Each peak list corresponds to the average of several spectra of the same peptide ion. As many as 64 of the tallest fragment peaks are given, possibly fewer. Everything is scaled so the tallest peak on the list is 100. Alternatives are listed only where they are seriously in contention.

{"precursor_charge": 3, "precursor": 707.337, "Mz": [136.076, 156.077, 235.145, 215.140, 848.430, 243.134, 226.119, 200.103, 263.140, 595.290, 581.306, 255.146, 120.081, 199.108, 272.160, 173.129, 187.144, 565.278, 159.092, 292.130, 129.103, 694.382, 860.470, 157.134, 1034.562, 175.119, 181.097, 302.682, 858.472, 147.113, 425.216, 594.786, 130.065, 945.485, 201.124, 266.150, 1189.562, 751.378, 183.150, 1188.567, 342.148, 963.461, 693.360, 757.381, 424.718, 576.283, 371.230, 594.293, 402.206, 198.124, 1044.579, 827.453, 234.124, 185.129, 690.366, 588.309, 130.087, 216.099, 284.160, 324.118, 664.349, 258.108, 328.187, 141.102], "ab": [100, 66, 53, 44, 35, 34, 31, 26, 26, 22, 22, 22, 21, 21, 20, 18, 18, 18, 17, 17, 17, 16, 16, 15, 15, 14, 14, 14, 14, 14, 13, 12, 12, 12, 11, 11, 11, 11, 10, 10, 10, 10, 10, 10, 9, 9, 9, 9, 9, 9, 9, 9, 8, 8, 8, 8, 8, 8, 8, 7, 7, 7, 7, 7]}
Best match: YVTSSPAPEPQDPSVYFVH
P(correct): 0.99
Mods: none
Chemical formula: C98H138N22O31
Monoisotopic mass: 2118.9898 Da
Intensity explained: 41%
Fragment assignments: 156.077 (y1) | 255.146 (y2) | 565.278 (y4) | 664.349 (y5) | 751.378 (y6) | 848.430 (y7) | 424.718 (y7^2+) | 963.461 (y8) | 1188.567 (y10) | 594.786 (y10^2+) | 263.140 (b2) | 235.145 (a2) | 266.150 (int. PAP) | 284.160 (int. PSV) | 594.293 (int. PSVYF) | 693.360 (int. PSVYFV) | 120.081 (Imm-F) | 136.076 (Imm-Y) | 1189.562 (y10 13C)

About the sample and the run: The sample under study is from Escherichia coli. Tandem mass spectra were obtained by HCD.